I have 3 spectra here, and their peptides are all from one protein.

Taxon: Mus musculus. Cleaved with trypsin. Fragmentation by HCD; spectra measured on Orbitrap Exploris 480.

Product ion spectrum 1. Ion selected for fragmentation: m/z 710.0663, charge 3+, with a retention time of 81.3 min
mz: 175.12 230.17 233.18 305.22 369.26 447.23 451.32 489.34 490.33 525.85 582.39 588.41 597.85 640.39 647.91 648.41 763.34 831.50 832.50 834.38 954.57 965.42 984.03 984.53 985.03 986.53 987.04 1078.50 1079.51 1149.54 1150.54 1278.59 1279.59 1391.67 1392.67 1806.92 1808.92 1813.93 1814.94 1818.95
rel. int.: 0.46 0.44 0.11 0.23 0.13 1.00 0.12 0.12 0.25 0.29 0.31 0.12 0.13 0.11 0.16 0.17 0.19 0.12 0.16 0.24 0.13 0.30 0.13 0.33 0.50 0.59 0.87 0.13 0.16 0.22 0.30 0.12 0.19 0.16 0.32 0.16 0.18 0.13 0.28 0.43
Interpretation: (tmtpro)-K(tmtpro)LEALMASNDSANR, confident
Assignments:
175.12	y1
305.22	whole tag
369.26	b1^2+
447.23	y4
490.33	b3^2+
525.85	b4^2+
582.39	b5^2+
647.91	b6^2+
648.41	b6^2+ iso1
763.34	y7
834.38	y8
965.42	y9
1078.50	y10
1079.51	y10 iso1
1149.54	y11
1150.54	y11 iso1
1278.59	y12
1391.67	y13

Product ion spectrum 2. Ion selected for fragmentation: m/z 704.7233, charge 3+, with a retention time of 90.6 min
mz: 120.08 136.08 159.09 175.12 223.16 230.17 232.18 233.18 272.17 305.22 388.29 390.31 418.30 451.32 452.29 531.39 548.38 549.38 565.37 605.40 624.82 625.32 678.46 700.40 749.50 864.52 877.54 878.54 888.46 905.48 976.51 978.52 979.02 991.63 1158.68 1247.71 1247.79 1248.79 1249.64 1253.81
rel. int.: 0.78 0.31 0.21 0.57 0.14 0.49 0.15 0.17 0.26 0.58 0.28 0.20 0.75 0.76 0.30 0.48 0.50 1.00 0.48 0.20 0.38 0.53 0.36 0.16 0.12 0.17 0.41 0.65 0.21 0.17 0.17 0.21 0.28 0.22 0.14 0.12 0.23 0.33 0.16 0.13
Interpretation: (tmtpro)-FILADGASQGMAAFRPR, confident
Assignments:
120.08	imm(F)
175.12	y1
272.17	y2
305.22	whole tag
452.29	b1
565.37	b2
624.82	y12^2+
625.32	y12^2+ iso1
678.46	b3
700.40	y6-NH3
749.50	b4
864.52	b5
888.46	y8-NH3
905.48	y8

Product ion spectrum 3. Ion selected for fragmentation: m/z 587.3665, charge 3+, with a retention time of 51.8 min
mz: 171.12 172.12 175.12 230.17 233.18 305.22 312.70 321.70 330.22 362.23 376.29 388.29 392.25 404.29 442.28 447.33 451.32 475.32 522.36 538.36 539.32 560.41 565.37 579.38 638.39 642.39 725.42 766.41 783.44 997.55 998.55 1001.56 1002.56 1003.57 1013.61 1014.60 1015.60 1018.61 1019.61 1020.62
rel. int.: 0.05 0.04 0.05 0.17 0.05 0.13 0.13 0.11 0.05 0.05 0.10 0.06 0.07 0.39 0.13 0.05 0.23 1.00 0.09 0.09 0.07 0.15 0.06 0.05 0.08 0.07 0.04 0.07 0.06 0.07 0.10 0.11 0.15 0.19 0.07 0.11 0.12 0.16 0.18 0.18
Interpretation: (tmtpro)-HLSVLQAQQK(tmtpro), confident
Assignments:
305.22	whole tag
312.70	b3-H2O^2+
321.70	b3^2+
362.23	b4-H2O^2+
442.28	b1
451.32	y1
579.38	y2
642.39	b3

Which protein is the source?
Dystonin (Dst, Q91ZU6).